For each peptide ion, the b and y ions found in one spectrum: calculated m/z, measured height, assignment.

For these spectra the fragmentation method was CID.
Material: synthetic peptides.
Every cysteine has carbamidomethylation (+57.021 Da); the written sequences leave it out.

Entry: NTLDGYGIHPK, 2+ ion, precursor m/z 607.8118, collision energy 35
m/z 216.0979 intensiteit 180 <b2>
m/z 244.1656 intensiteit 290 <y2>
m/z 329.1819 intensiteit 90 <b3>
m/z 381.2245 intensiteit 240 <y3>
m/z 386.2110 intensiteit 30 <y7++>
m/z 443.7245 intensiteit 10 <y8++>
m/z 444.2089 intensiteit 160 <b4>
m/z 494.3085 intensiteit 50 <y4>
m/z 500.2665 intensiteit 270 <y9++>
m/z 501.2303 intensiteit 140 <b5>
m/z 534.7591 intensiteit 20 <b10++>
m/z 550.7904 intensiteit 120 <y10++>
m/z 551.3300 intensiteit 519 <y5>
m/z 664.2937 intensiteit 40 <b6>
m/z 714.3933 intensiteit 140 <y6>
m/z 721.3151 intensiteit 20 <b7>
m/z 771.4148 intensiteit 689 <y7>
m/z 834.3992 intensiteit 80 <b8>
m/z 886.4418 intensiteit 999 <y8>
m/z 971.4581 intensiteit 579 <b9>
m/z 999.5258 intensiteit 549 <y9>
m/z 1068.5109 intensiteit 20 <b10>

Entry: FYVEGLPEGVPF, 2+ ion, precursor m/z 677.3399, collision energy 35
m/z 263.1390 intensiteit 400 <y2>
m/z 311.1390 intensiteit 20 <b2>
m/z 362.2074 intensiteit 10 <y3>
m/z 410.2074 intensiteit 30 <b3>
m/z 419.2289 intensiteit 50 <y4>
m/z 539.2500 intensiteit 50 <b4>
m/z 548.2715 intensiteit 20 <y5>
m/z 596.2715 intensiteit 30 <b5>
m/z 645.3243 intensiteit 999 <y6>
m/z 709.3555 intensiteit 879 <b6>
m/z 758.4083 intensiteit 20 <y7>
m/z 815.4298 intensiteit 70 <y8>
m/z 935.4509 intensiteit 40 <b8>
m/z 944.4724 intensiteit 50 <y9>
m/z 1043.5408 intensiteit 20 <y10>
m/z 1091.5408 intensiteit 659 <b10>
m/z 1188.5935 intensiteit 30 <b11>

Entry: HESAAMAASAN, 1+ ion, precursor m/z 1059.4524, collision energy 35
m/z 433.2041 intensiteit 20 <y5>
m/z 496.2150 intensiteit 110 <b5>
m/z 564.2446 intensiteit 20 <y6>
m/z 627.2555 intensiteit 240 <b6>
m/z 635.2817 intensiteit 10 <y7>
m/z 698.2927 intensiteit 410 <b7>
m/z 706.3188 intensiteit 10 <y8>
m/z 769.3298 intensiteit 899 <b8>
m/z 793.3509 intensiteit 60 <y9>
m/z 856.3618 intensiteit 569 <b9>
m/z 922.3935 intensiteit 30 <y10>
m/z 927.3989 intensiteit 999 <b10>

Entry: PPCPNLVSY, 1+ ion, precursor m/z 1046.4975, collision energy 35
m/z 355.1435 intensiteit 300 <b3>
m/z 452.1962 intensiteit 30 <b4>
m/z 566.2391 intensiteit 230 <b5>
m/z 679.3232 intensiteit 490 <b6>
m/z 692.3614 intensiteit 200 <y6>
m/z 778.3916 intensiteit 999 <b7>
m/z 852.3920 intensiteit 120 <y7>
m/z 865.4236 intensiteit 280 <b8>
m/z 949.4448 intensiteit 190 <y8>

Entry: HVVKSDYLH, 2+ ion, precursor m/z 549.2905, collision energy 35
m/z 156.0768 intensiteit 100 <y1>
m/z 237.1346 intensiteit 350 <b2>
m/z 269.1608 intensiteit 50 <y2>
m/z 336.2030 intensiteit 80 <b3>
m/z 381.6927 intensiteit 40 <y6++>
m/z 415.2138 intensiteit 130 <b7++>
m/z 431.2269 intensiteit 120 <y7++>
m/z 432.2242 intensiteit 220 <y3>
m/z 464.2980 intensiteit 50 <b4>
m/z 471.7558 intensiteit 70 <b8++>
m/z 480.7611 intensiteit 310 <y8++>
m/z 634.2831 intensiteit 150 <y5>
m/z 666.3569 intensiteit 160 <b6>
m/z 762.3781 intensiteit 190 <y6>
m/z 829.4203 intensiteit 60 <b7>
m/z 861.4465 intensiteit 999 <y7>
m/z 942.5043 intensiteit 899 <b8>
m/z 960.5149 intensiteit 110 <y8>

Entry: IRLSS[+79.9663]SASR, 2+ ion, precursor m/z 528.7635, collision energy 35
m/z 175.1190 intensiteit 90 <y1>
m/z 262.1510 intensiteit 60 <y2>
m/z 270.1924 intensiteit 90 <b2>
m/z 294.1129 intensiteit 20 <y5++>
m/z 319.1571 intensiteit 10 <b5++>
m/z 333.1881 intensiteit 30 <y3>
m/z 337.6289 intensiteit 10 <y6++>
m/z 362.6731 intensiteit 10 <b6++>
m/z 383.2765 intensiteit 90 <b3>
m/z 394.1709 intensiteit 10 <y7++>
m/z 398.1917 intensiteit 20 <b7++>
m/z 420.2201 intensiteit 310 <y4>
m/z 441.7077 intensiteit 60 <b8++>
m/z 470.3085 intensiteit 999 <b4>
m/z 472.2215 intensiteit 100 <y8++>
m/z 587.2185 intensiteit 40 <y5>
m/z 637.3069 intensiteit 20 <b5>
m/z 674.2505 intensiteit 20 <y6>
m/z 724.3389 intensiteit 30 <b6>
m/z 787.3346 intensiteit 70 <y7>
m/z 795.3760 intensiteit 60 <b7>
m/z 882.4081 intensiteit 60 <b8>

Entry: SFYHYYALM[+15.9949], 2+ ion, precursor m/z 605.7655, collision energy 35
m/z 235.1077 intensiteit 20 <b2>
m/z 279.1373 intensiteit 190 <y2>
m/z 350.1744 intensiteit 120 <y3>
m/z 466.7005 intensiteit 20 <b7++>
m/z 488.7153 intensiteit 190 <y7++>
m/z 513.2377 intensiteit 40 <y4>
m/z 523.2426 intensiteit 40 <b8++>
m/z 535.2300 intensiteit 60 <b4>
m/z 562.2495 intensiteit 30 <y8++>
m/z 676.3011 intensiteit 40 <y5>
m/z 698.2933 intensiteit 60 <b5>
m/z 813.3600 intensiteit 30 <y6>
m/z 861.3566 intensiteit 280 <b6>
m/z 932.3937 intensiteit 420 <b7>
m/z 976.4233 intensiteit 80 <y7>
m/z 1045.4778 intensiteit 999 <b8>

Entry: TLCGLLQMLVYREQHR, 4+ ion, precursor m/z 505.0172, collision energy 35
m/z 215.1390 intensiteit 60 <b2>
m/z 242.4649 intensiteit 30 <y5+++>
m/z 367.5368 intensiteit 40 <y8+++>
m/z 375.1697 intensiteit 20 <b3>
m/z 411.2170 intensiteit 80 <y9+++>
m/z 432.1911 intensiteit 20 <b4>
m/z 440.2365 intensiteit 10 <y3>
m/z 444.7254 intensiteit 110 <y6++>
m/z 453.9032 intensiteit 80 <y10+++>
m/z 491.5979 intensiteit 70 <y11+++>
m/z 494.2596 intensiteit 370 <y7++>
m/z 529.2925 intensiteit 20 <y12+++>
m/z 545.2752 intensiteit 90 <b5>
m/z 548.2997 intensiteit 80 <y13+++>
m/z 550.8016 intensiteit 340 <y8++>
m/z 601.6432 intensiteit 999 <y14+++>
m/z 616.3218 intensiteit 480 <y9++>
m/z 639.3380 intensiteit 20 <y15+++>
m/z 658.3593 intensiteit 50 <b6>
m/z 680.3511 intensiteit 150 <y10++>
m/z 736.8932 intensiteit 30 <y11++>
m/z 786.4178 intensiteit 90 <b7>
m/z 917.4583 intensiteit 50 <b8>

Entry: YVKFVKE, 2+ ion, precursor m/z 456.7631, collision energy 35
m/z 148.0604 intensiteit 110 <y1>
m/z 263.1390 intensiteit 250 <b2>
m/z 276.1554 intensiteit 120 <y2>
m/z 325.6972 intensiteit 180 <y5++>
m/z 375.2238 intensiteit 190 <y3>
m/z 383.2365 intensiteit 150 <b6++>
m/z 391.2340 intensiteit 60 <b3>
m/z 522.2922 intensiteit 270 <y4>
m/z 538.3024 intensiteit 100 <b4>
m/z 637.3708 intensiteit 290 <b5>
m/z 650.3872 intensiteit 999 <y5>
m/z 749.4556 intensiteit 70 <y6>
m/z 765.4658 intensiteit 180 <b6>

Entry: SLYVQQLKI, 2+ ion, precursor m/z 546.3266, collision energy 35
m/z 201.1234 intensiteit 220 <b2>
m/z 260.1969 intensiteit 310 <y2>
m/z 364.1867 intensiteit 290 <b3>
m/z 364.7369 intensiteit 40 <y6++>
m/z 373.2809 intensiteit 70 <y3>
m/z 446.2686 intensiteit 500 <y7++>
m/z 463.2551 intensiteit 270 <b4>
m/z 480.7793 intensiteit 969 <b8++>
m/z 501.3395 intensiteit 120 <y4>
m/z 502.8106 intensiteit 40 <y8++>
m/z 591.3137 intensiteit 190 <b5>
m/z 629.3981 intensiteit 300 <y5>
m/z 719.3723 intensiteit 110 <b6>
m/z 728.4665 intensiteit 360 <y6>
m/z 832.4564 intensiteit 999 <b7>
m/z 891.5298 intensiteit 819 <y7>
m/z 960.5513 intensiteit 380 <b8>

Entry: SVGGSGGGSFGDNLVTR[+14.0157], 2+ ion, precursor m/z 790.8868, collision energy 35
m/z 290.1823 intensiteit 100 <y2>
m/z 388.1827 intensiteit 20 <b5>
m/z 389.2507 intensiteit 70 <y3>
m/z 445.2041 intensiteit 10 <b6>
m/z 502.3347 intensiteit 60 <y4>
m/z 559.2471 intensiteit 10 <b8>
m/z 568.7884 intensiteit 10 <y11++>
m/z 597.2991 intensiteit 40 <y12++>
m/z 616.3777 intensiteit 300 <y5>
m/z 640.8151 intensiteit 70 <y13++>
m/z 646.2791 intensiteit 30 <b9>
m/z 669.3259 intensiteit 130 <y14++>
m/z 697.8366 intensiteit 999 <y15++>
m/z 731.4046 intensiteit 90 <y6>
m/z 747.3708 intensiteit 30 <y16++>
m/z 850.3690 intensiteit 10 <b11>
m/z 935.4945 intensiteit 370 <y8>
m/z 965.3959 intensiteit 60 <b12>
m/z 1022.5266 intensiteit 200 <y9>
m/z 1079.4388 intensiteit 190 <b13>
m/z 1136.5695 intensiteit 170 <y11>
m/z 1192.5229 intensiteit 30 <b14>
m/z 1193.5909 intensiteit 240 <y12>
m/z 1280.6229 intensiteit 50 <y13>
m/z 1291.5913 intensiteit 40 <b15>
m/z 1392.6390 intensiteit 20 <b16>
m/z 1394.6659 intensiteit 50 <y15>

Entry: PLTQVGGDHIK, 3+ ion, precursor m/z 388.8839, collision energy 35
m/z 130.6021 intensiteit 30 <y2++>
m/z 147.1128 intensiteit 50 <y1>
m/z 199.1315 intensiteit 60 <y3++>
m/z 211.1441 intensiteit 140 <b2>
m/z 256.6450 intensiteit 80 <y4++>
m/z 260.1969 intensiteit 80 <y2>
m/z 285.1557 intensiteit 90 <y5++>
m/z 312.1918 intensiteit 60 <b3>
m/z 313.6665 intensiteit 549 <y6++>
m/z 363.2007 intensiteit 150 <y7++>
m/z 397.2558 intensiteit 60 <y3>
m/z 427.2299 intensiteit 20 <y8++>
m/z 440.2504 intensiteit 959 <b4>
m/z 453.2274 intensiteit 190 <b9++>
m/z 477.7538 intensiteit 410 <y9++>
m/z 509.7694 intensiteit 90 <b10++>
m/z 512.2827 intensiteit 60 <y4>
m/z 534.2958 intensiteit 220 <y10++>
m/z 539.3188 intensiteit 90 <b5>
m/z 569.3042 intensiteit 370 <y5>
m/z 626.3256 intensiteit 999 <y6>
m/z 725.3940 intensiteit 130 <y7>
m/z 768.3887 intensiteit 20 <b8>
m/z 905.4476 intensiteit 10 <b9>